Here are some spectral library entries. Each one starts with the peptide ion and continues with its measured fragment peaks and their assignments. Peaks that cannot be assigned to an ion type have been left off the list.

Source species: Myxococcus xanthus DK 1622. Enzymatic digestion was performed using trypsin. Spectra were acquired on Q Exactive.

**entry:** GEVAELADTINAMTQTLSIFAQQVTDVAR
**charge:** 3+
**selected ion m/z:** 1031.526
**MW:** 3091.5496
|m/z|rel. int. %|Ion|
|:---|:---|:---|
|212.103|4|internal TQ-H2O|
|230.114|6|internal TQ|
|246.156|26|y2|
|286.140|23|b3|
|300.155|10|internal EVA|
|314.173|6|internal AEL|
|329.183|5|a4|
|345.224|27|y3|
|357.177|13|b4|
|449.742|5|y8-H2O²⁺|
|458.226|5|a5|
|460.252|27|y4|
|468.207|5|b5-H2O|
|486.219|18|b5|
|561.299|36|y5|
|571.312|7|a6|
|581.293|6|b6-H2O|
|599.304|22|b6|
|642.352|4|y6-H2O|
|652.329|4|b7-H2O|
|660.368|29|y6|
|670.341|18|b7|
|771.406|6|y7-NH3|
|785.365|7|b8|
|788.426|30|y7|
|868.405|7|b9-H2O|
|886.416|10|b9|
|898.476|4|y8-H2O|
|899.458|12|y8-NH3|
|916.485|39|y8|
|981.489|9|b10-H2O|
|987.522|60|y9|
|999.500|6|b10|
|1117.564|7|y10-NH3|
|1134.590|100|y10|
|1184.580|11|b12|
|1247.674|23|y11|
|1315.622|6|b13|
|1317.675|4|y12-NH3|
|1334.706|57|y12|
|1447.790|14|y13|
|1548.839|13|y14|
|1676.902|4|y15|
|1777.949|8|y16|
Estimated confidence: 0.99

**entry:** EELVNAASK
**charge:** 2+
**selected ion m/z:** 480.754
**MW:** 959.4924
|m/z|rel. int. %|Ion|
|:---|:---|:---|
|72.082|36|imm. V|
|84.045|15|imm. E-H2O|
|84.081|47|imm. K-NH3|
|86.097|100|imm. L/I|
|87.056|2|imm. N|
|101.108|2|imm. K|
|102.055|13|a1|
|129.102|37|y1-H2O|
|130.086|9|y1-NH3|
|147.113|18|y1|
|158.092|2|internal NA-CO|
|185.165|11|internal LV-CO|
|186.087|5|internal NA|
|213.160|3|internal LV|
|214.119|2|internal VN|
|216.134|4|y2-H2O|
|231.098|17|a2|
|234.145|15|y2|
|241.082|13|b2-H2O|
|257.125|4|internal NAA|
|259.092|12|b2|
|285.156|5|internal VNA|
|305.182|12|y3|
|354.166|10|b3-H2O|
|376.220|10|y4|
|473.237|6|y5-NH3|
|490.262|38|y5|
|589.331|21|y6|
|702.413|16|y7|
Estimated confidence: 0.99

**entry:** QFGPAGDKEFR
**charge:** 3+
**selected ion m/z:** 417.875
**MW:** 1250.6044
|m/z|rel. int. %|Ion|
|:---|:---|:---|
|88.040|11|imm. D|
|101.071|16|a1|
|112.087|11|imm. R-NH3|
|120.081|100|imm. F|
|158.092|37|y1-NH3|
|175.119|83|y1|
|226.119|15|y3²⁺|
|258.123|12|b2-H2O|
|259.108|27|b2-NH3|
|281.653|12|y4-NH3²⁺|
|290.166|11|y4²⁺|
|307.159|14|y8³⁺|
|315.144|16|b3-H2O|
|322.187|48|y2|
|333.155|8|b3|
|376.189|21|y6²⁺|
|411.709|37|y7²⁺|
|411.871|39|prec-H2O³⁺|
|451.230|34|y3|
|460.235|35|y8²⁺|
|488.746|62|y9²⁺|
|540.258|9|b6-H2O|
|579.324|25|y4|
|655.290|8|b7-H2O|
|694.346|8|y5|
|751.374|39|y6|
|822.409|34|y7|
Estimated confidence: 0.99

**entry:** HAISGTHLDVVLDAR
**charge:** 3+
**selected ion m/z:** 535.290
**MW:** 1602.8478
|m/z|rel. int. %|Ion|
|:---|:---|:---|
|157.134|6|internal AI-CO|
|158.092|5|y1-NH3|
|175.119|20|y1|
|181.109|18|a2|
|185.129|4|internal AI|
|209.104|45|b2|
|223.156|4|internal HL-CO|
|246.156|100|y2|
|251.150|4|internal HL|
|304.177|7|b3-H2O|
|322.187|7|b3|
|343.674|6|b7-H2O²⁺|
|352.678|22|b7²⁺|
|361.184|3|y3|
|409.219|5|b4|
|466.733|33|b9²⁺|
|474.268|6|y4|
|516.268|9|b10²⁺|
|519.291|6|y9²⁺|
|539.295|4|a6|
|549.277|11|b6-H2O|
|567.289|16|b6|
|573.337|13|y5|
|641.840|3|y12²⁺|
|642.343|4|y12²⁺ iso1|
|672.404|18|y6|
|698.385|3|y13²⁺|
|698.883|4|y13²⁺ iso1|
|704.348|5|b7|
|733.905|4|y14²⁺|
|787.431|38|y7|
|900.515|18|y8|
Estimated confidence: 0.99

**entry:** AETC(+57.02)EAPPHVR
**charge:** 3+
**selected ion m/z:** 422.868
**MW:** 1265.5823
|m/z|rel. int. %|Ion|
|:---|:---|:---|
|102.055|67|imm. E|
|110.072|22|imm. H|
|133.043|16|imm. C(cam)|
|173.092|100|a2|
|175.119|56|y1|
|201.087|54|b2|
|254.653|11|y4²⁺|
|274.187|12|y2|
|303.179|55|y5²⁺|
|361.118|15|internal C(+57.02)EA|
|391.126|16|internal ETC(+57.02)|
|411.248|13|y3|
|508.298|54|y4|
|605.352|84|y5|
|676.388|35|y6|
|805.428|27|y7|
Estimated confidence: 0.99

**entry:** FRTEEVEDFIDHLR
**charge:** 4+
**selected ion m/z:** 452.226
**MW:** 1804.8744
|m/z|rel. int. %|Ion|
|:---|:---|:---|
|158.092|4|y1-NH3|
|175.119|43|y1|
|201.123|24|internal EV-CO|
|211.109|4|internal EV-H2O|
|213.135|12|y3²⁺|
|217.081|3|internal ED-CO|
|227.066|14|internal ED-H2O|
|229.119|4|internal EV|
|233.165|22|internal FI-CO|
|235.107|31|internal DF-CO|
|245.076|28|internal ED|
|253.094|5|internal DH|
|261.160|4|internal FI|
|263.103|12|internal DF|
|270.647|13|y4²⁺|
|287.150|27|b2-NH3|
|288.205|26|y2|
|304.176|19|b2|
|327.189|13|y5²⁺|
|344.143|4|internal VED|
|366.176|4|internal IDH|
|388.201|3|b3-NH3|
|392.145|6|internal EDF|
|400.726|18|y6²⁺|
|405.224|12|b3|
|408.237|5|y3-NH3|
|425.262|67|y3|
|458.235|19|y7²⁺|
|506.272|13|a4|
|513.754|26|y8-H2O²⁺|
|522.759|13|y8²⁺|
|534.268|51|b4|
|540.289|94|y4|
|635.314|33|a5|
|645.298|6|b5-H2O|
|653.373|51|y5|
|663.308|100|b5|
|762.377|11|b6|
|800.444|21|y6|
|915.462|11|y7|
|1044.515|5|y8|
Estimated confidence: 0.99